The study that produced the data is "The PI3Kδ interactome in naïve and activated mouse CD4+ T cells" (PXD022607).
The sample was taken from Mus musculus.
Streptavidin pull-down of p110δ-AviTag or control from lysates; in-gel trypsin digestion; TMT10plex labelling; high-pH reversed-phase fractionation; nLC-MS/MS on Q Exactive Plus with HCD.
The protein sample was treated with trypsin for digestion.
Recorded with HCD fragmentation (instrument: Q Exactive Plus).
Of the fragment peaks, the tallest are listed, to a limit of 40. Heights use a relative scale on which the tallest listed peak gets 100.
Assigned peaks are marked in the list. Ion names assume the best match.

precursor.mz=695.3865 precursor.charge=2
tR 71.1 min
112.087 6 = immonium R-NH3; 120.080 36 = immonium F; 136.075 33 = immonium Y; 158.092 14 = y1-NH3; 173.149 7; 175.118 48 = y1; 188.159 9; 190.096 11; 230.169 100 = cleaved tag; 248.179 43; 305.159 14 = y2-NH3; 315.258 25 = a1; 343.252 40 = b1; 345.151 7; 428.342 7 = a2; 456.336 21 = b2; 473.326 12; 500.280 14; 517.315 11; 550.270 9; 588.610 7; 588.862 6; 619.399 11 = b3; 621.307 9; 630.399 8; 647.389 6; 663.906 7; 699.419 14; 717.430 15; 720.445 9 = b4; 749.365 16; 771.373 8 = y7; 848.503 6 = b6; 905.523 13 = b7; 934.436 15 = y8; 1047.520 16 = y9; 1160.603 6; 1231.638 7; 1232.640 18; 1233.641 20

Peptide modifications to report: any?
Yes. To report: a TMT 6/10/11-plex tag on the N-terminus.

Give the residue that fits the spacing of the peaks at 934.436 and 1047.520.
The peaks are 113.084 apart, matching leucine or isoleucine (L/I) with residue mass 113.084.

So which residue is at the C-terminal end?
Arginine, i.e. R.

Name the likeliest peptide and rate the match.
[TMT6plex]-LIYTAGGYFR
ID confidence: very high, 99%

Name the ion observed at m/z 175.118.
m/z 175.118: y1, the last residue (R), charge 1+.